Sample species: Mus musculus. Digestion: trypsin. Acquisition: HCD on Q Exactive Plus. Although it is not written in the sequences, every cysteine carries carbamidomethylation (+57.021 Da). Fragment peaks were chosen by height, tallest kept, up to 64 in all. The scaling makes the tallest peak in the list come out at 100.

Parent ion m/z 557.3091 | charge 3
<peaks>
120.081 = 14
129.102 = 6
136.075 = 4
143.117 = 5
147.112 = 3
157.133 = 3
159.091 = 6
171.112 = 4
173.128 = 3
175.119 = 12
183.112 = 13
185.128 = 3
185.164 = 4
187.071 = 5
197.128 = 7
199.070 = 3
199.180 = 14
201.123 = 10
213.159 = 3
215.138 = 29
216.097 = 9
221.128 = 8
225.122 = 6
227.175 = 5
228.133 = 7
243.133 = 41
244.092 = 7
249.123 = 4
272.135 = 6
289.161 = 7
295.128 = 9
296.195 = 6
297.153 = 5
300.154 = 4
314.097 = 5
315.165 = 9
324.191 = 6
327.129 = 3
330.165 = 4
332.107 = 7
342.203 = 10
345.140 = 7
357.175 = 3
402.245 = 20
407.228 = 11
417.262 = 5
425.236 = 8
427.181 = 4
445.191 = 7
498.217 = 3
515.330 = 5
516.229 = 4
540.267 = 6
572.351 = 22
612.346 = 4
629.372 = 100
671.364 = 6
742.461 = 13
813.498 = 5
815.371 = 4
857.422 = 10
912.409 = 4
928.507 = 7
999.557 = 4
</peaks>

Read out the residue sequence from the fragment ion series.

The precursor ion at m/z 557.3091 carries charge 3+, so its neutral mass is 1668.905 Da.

y series, reading in from the C-terminus, initial value water plus a proton (19.018):
y1 175.119: +156.101 = R
y2 289.161: +114.042 = N
y3 402.245: +113.084 = L/I
y4 515.330: +113.085 = L/I
y5 572.351: +57.021 = G
y6 629.372: +57.021 = G
y7 742.461: +113.089 = L/I
y8 813.498: +71.037 = A
y10 999.557: +186.059 = perhaps A + D, or E + G (order unknown)
Subtract the last y ion from the whole peptide (MH+): 670.36 = a gap that this step does not resolve

b series from the N-terminal end, starting value H+ (1.007):
b2 227.175: +226.168 = tentatively L/I + L/I
b3 342.203: +115.028 = D
b(n) 671.364: +329.161 = a gap that this step does not resolve
b(n) 857.422: +186.058 = perhaps A + D, or E + G (order unknown)

These singly charged ions give only part of the sequence: (226.168 Da)D(329.161 Da)(186.058 Da)ALGGLLNR. L is written for L/I.

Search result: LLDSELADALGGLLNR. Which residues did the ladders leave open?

226.168: LL, 226.168 by calculation
329.161: SEL, 329.159 by calculation
186.058: AD, 186.064 by calculation
Its calculated mass is 1668.905 Da, and the precursor gives 1668.905.

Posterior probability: 0.99
Ion assignments: {"y6": 629.372, "int EL": 243.133, "int EL-CO": 215.138, "y5": 572.351, "y3": 402.245, "a2": 199.180, "y7": 742.461, "y1": 175.119, "b3": 342.203, "b8": 857.422, "y2": 289.161, "int LN": 228.133, "int DSE": 332.107, "int LDSE": 445.191, "b3-H2O": 324.191, "b6": 671.364, "int EL-H2O": 225.122, "y2-NH3": 272.135, "b5-H2O": 540.267, "b2": 227.175, "y4": 515.330, "y8": 813.498, "int DSE-H2O": 314.097, "int AD": 187.071, "int LG-CO": 143.117, "int LAD": 300.154, "y6-NH3": 612.346, "int LG": 171.112, "y10": 999.557, "int SEL": 330.165, "int DALG": 357.175, "int LA": 185.128, "int LA-CO": 157.133}